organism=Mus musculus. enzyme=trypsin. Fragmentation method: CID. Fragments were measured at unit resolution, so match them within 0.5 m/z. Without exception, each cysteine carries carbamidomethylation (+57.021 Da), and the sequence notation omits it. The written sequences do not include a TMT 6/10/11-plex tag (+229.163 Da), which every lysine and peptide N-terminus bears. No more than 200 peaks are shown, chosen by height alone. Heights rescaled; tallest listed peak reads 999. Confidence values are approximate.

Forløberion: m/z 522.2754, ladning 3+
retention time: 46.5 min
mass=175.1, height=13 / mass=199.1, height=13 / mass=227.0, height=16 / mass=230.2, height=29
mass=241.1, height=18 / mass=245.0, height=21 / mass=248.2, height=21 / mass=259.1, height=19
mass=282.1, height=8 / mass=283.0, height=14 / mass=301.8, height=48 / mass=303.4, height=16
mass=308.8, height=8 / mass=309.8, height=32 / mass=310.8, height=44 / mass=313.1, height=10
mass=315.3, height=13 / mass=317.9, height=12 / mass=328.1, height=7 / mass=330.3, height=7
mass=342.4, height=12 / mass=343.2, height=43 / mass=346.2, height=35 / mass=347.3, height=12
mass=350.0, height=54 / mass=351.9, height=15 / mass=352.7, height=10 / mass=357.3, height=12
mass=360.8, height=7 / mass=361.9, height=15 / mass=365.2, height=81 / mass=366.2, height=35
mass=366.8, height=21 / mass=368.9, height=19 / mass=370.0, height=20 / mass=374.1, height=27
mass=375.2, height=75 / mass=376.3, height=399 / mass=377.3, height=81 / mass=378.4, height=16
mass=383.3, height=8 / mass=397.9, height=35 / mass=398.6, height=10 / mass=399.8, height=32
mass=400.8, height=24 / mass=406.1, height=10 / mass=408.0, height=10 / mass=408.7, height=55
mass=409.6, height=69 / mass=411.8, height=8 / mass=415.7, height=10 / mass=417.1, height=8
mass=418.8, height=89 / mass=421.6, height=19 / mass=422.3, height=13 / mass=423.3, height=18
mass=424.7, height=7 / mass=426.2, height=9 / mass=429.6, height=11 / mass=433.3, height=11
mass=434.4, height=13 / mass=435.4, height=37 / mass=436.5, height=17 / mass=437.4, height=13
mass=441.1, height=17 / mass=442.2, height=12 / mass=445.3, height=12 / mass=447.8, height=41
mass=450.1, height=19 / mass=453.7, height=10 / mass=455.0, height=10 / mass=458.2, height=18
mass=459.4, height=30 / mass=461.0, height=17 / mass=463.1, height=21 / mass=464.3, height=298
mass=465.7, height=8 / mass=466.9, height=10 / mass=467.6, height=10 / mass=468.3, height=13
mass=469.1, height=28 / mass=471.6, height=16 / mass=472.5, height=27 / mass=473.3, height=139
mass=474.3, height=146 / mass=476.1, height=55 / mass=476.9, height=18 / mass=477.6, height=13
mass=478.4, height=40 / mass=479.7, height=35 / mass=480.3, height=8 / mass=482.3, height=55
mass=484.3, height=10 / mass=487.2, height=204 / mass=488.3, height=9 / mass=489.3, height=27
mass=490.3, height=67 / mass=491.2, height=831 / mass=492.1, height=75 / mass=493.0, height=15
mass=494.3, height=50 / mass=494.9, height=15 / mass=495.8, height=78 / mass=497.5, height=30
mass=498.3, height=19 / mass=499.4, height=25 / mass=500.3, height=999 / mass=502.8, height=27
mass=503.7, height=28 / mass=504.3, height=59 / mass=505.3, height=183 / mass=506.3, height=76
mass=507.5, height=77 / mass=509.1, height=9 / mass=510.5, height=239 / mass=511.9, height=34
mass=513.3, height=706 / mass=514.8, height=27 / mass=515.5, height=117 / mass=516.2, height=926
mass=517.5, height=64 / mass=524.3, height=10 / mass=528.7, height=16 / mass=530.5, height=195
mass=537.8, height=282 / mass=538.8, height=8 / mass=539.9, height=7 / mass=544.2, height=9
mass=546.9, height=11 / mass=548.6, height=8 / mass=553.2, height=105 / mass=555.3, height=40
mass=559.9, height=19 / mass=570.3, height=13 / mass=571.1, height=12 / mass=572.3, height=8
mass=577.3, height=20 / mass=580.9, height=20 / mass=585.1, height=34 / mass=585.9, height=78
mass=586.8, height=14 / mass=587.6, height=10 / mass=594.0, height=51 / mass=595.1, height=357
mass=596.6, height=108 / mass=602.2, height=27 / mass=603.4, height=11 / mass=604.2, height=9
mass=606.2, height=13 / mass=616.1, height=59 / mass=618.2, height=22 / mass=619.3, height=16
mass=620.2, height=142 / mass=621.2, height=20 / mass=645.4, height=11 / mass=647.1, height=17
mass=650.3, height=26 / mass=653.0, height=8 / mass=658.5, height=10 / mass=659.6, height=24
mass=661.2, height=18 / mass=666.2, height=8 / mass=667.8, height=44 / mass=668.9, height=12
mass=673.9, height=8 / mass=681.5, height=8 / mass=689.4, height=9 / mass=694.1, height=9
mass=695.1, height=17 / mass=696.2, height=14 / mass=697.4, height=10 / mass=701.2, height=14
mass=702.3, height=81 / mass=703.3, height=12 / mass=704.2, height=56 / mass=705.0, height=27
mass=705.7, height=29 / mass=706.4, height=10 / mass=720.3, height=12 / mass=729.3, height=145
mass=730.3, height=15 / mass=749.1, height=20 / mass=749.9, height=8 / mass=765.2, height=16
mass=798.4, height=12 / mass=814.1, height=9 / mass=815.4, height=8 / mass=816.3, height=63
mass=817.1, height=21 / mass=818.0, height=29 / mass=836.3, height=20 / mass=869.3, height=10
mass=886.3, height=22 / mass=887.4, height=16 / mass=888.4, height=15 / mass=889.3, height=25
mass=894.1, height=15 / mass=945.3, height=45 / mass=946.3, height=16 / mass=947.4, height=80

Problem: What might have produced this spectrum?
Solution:
#1 EQELSEEDK (99%)

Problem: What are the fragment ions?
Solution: [(365.2, "b4^2"), (376.3, "y1"), (377.3, "y1+i"), (418.8, "y5^2"), (464.3, "b6-H2O^2"), (469.1, "b2-H2O"), (473.3, "b6^2"), (487.2, "b2"), (488.3, "b2+i"), (491.2, "y2"), (492.1, "y2+i"), (516.2, "precursor-H2O^3"), (537.8, "b7^2"), (595.1, "b8^2"), (602.2, "y3-H2O"), (603.4, "y3-H2O+i"), (616.1, "b3"), (620.2, "y3"), (621.2, "y3+i"), (729.3, "b4"), (730.3, "b4+i"), (816.3, "b5"), (836.3, "y5"), (945.3, "b6"), (946.3, "b6+i")]

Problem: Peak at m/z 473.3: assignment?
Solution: m/z 473.3 = b6^2; the first 6 residues (EQELSE), charge 2+.

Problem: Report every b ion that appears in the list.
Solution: b2, b3, b4, b5, b6, b7 and b8.

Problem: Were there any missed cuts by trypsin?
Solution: None present.